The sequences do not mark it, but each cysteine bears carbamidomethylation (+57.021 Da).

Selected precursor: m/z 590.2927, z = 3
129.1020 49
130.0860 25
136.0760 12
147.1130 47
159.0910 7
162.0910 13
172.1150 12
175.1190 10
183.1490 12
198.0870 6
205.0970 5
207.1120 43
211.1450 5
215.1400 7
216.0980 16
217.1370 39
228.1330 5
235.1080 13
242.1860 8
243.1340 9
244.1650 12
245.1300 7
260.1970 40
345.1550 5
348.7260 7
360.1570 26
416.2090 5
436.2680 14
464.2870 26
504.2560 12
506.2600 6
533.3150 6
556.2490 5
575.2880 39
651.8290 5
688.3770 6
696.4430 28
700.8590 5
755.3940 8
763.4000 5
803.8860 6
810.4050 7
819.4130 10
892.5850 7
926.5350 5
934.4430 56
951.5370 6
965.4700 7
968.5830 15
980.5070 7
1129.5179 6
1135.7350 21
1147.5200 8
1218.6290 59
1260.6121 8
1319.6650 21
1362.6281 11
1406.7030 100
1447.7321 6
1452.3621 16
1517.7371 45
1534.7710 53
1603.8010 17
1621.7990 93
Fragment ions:
147.1130 → y1 +K
260.1970 → y2 +L
464.2870 → y4 +GF
965.4700 → y9
1218.6290 → y11 +PR
1406.7030 → y13 +ST
1534.7710 → y14 +Q
1621.7990 → y15 +S
235.1080 → b2 +FS
129.1020 → y1-H2O
130.0860 → y1-NH3
242.1860 → y2-H2O
651.8290 → y12-NH3++
1517.7371 → y14-NH3
1603.8010 → y15-H2O
345.1550 → b3-H2O
207.1120 → a2
198.0870 → int SQ-H2O
205.0970 → int GF
216.0980 → int SQ
Call: FSQSTPRPTGMDGFLK, very high, 99%
Mods: none; Chemical formula: C78H121N21O24S; Error: -2.9 ppm; Share of listed intensity explained: 55%; Bonds covered: 8 of 15; Protein: MAP7 domain-containing protein 2 (Map7d2, D4A4L4); Organism: Rattus norvegicus; Measured neutral mass: 1767.856 Da

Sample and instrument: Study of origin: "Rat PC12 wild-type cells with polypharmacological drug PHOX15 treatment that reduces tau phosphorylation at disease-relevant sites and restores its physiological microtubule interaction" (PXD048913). Taxon: Rattus norvegicus. The protease here was trypsin. These spectra were measured on Q Exactive.